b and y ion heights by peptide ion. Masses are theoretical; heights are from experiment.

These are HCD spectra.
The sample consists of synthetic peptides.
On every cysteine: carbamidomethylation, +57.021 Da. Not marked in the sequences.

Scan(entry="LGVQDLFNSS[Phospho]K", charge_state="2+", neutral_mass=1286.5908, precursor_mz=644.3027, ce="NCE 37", ms2={147.113: (100.00, "y1"), 171.113: (100.00, "b2"), 270.181: (36.01, "b3"), 314.111: (24.00, "y2"), 513.267: (32.01, "b5"), 515.186: (47.00, "y4"), 662.255: (42.99, "y5"), 890.366: (38.99, "y7")})

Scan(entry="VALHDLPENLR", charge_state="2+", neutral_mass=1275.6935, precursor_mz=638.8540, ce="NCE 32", ms2={171.113: (14.00, "b2"), 175.119: (7.00, "y1"), 284.197: (2.00, "b3"), 288.203: (1.00, "y2"), 402.246: (6.00, "y3"), 421.256: (11.00, "b4"), 497.259: (100.00, "y8²⁺"), 531.289: (2.00, "y4"), 536.283: (22.00, "b5"), 553.801: (25.00, "y9²⁺"), 589.320: (15.00, "y10²⁺"), 628.341: (62.99, "y5"), 649.367: (10.00, "b6"), 741.425: (50.00, "y6"), 856.452: (73.00, "y7"), 989.505: (1.00, "b9"), 993.511: (25.00, "y8"), 1106.595: (6.00, "y9")})

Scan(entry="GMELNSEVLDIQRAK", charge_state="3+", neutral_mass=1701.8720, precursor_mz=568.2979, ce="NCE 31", ms2={147.113: (12.00, "y1"), 189.069: (35.01, "b2"), 218.150: (4.00, "y2"), 318.112: (22.00, "b3"), 374.251: (8.00, "y3"), 422.256: (3.00, "y7²⁺"), 471.790: (14.00, "y8²⁺"), 502.310: (12.00, "y4"), 536.311: (9.00, "y9²⁺"), 579.828: (24.00, "y10²⁺"), 615.394: (18.99, "y5"), 636.849: (52.00, "y11²⁺"), 693.391: (50.00, "y12²⁺"), 730.421: (30.00, "y6"), 757.912: (100.00, "y13²⁺"), 843.505: (32.01, "y7"), 942.573: (22.00, "y8"), 1071.616: (8.00, "y9"), 1158.648: (7.00, "y10")})

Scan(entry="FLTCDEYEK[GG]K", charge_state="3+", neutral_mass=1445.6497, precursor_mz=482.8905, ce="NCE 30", ms2={147.113: (37.99, "y1"), 261.160: (77.98, "b2"), 341.182: (9.00, "y4²⁺"), 362.207: (27.00, "b3"), 389.251: (99.02, "y2"), 518.293: (77.98, "y3"), 543.232: (26.00, "y7²⁺"), 593.756: (38.99, "y8²⁺"), 637.265: (30.00, "b5"), 681.357: (100.00, "y4"), 766.308: (17.00, "b6"), 810.399: (38.99, "y5"), 925.426: (96.00, "y6"), 1085.457: (23.00, "y7")})

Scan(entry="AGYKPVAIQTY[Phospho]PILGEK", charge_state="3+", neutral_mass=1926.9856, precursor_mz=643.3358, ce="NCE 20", ms2={129.066: (2.00, "b2"), 147.113: (2.00, "y1"), 333.177: (9.00, "y3"), 344.195: (5.00, "b7²⁺"), 400.737: (22.00, "b8²⁺"), 446.261: (9.00, "y4"), 450.217: (4.00, "y7²⁺"), 464.766: (32.01, "b9²⁺"), 500.741: (74.02, "y8²⁺"), 515.290: (22.00, "b10²⁺"), 564.770: (91.02, "y9²⁺"), 616.345: (10.00, "b6"), 621.312: (21.00, "y10²⁺"), 636.805: (15.00, "b11²⁺"), 656.398: (54.98, "y6"), 687.382: (89.99, "b7"), 800.466: (100.00, "b8"), 891.447: (3.00, "b16²⁺"), 899.427: (26.00, "y7"), 928.525: (37.01, "b9"), 1000.475: (79.98, "y8"), 1128.534: (4.00, "y9")})

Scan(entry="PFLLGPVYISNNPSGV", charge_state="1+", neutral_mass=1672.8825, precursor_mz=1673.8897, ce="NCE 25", ms2={245.128: (1.00, "b2"), 358.213: (7.00, "b3"), 359.193: (9.00, "y4"), 471.297: (9.00, "b4"), 473.235: (4.00, "y5"), 528.318: (9.00, "b5"), 587.278: (2.00, "y6"), 625.371: (4.00, "b6"), 674.310: (8.00, "y7"), 724.439: (32.01, "b7"), 787.394: (9.00, "y8"), 887.503: (58.01, "b8"), 950.458: (26.00, "y9"), 1000.587: (100.00, "b9"), 1087.619: (22.00, "b10"), 1146.579: (27.00, "y11"), 1201.662: (24.00, "b11"), 1203.600: (52.98, "y12"), 1315.704: (87.99, "b12"), 1316.684: (21.00, "y13"), 1412.757: (5.00, "b13"), 1429.769: (8.00, "y14"), 1499.789: (8.00, "b14"), 1556.811: (5.00, "b15")})